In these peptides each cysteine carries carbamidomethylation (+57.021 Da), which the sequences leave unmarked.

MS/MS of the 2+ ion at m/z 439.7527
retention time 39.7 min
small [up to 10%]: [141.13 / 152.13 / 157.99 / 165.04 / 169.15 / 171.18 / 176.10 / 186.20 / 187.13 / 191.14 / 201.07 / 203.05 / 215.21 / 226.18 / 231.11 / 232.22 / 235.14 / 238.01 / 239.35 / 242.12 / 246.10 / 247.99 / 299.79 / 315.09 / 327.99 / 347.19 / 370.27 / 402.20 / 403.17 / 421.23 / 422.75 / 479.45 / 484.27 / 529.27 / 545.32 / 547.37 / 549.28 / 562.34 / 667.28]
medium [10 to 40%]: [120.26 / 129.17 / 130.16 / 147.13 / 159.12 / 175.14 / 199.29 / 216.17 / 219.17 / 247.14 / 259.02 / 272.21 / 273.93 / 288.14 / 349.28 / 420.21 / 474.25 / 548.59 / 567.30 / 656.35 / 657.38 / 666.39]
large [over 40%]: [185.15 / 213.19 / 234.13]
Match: LVVFADSK
How sure: secure
Modified residues: none
Chemical formula: C41H67N9O12
Precursor mass error: -0.1 ppm
Source protein: 3-ketosteroid-9-alpha-monooxygenase, oxygenase component (kshA, A0R4R3)
Position in protein: 48-55
Stretches of unproven order: L1-V2
Ions assigned: 129.17 = y1-H2O; 147.13 = y1; 185.15 = a2; 213.19 = b2; 216.17 = y2-H2O; 234.13 = y2; 349.28 = y3; 402.20 = y4-H2O; 403.17 = y4-NH3; 420.21 = y4; 421.23 = y4 isotope; 549.28 = y5-H2O; 567.30 = y5; 666.39 = y6; 667.28 = y6 isotope

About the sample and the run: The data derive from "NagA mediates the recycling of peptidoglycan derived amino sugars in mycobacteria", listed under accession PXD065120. Sample origin: Mycolicibacterium smegmatis. Experimental condition: material: whole cells; medium: Middlebrook 7H9; time: mid-exponential phase (OD600 0.8); genotype: wild type. enzyme=trypsin. For these measurements the instrument was Orbitrap Fusion. Low-resolution MS/MS; allow 0.5 m/z on fragment masses.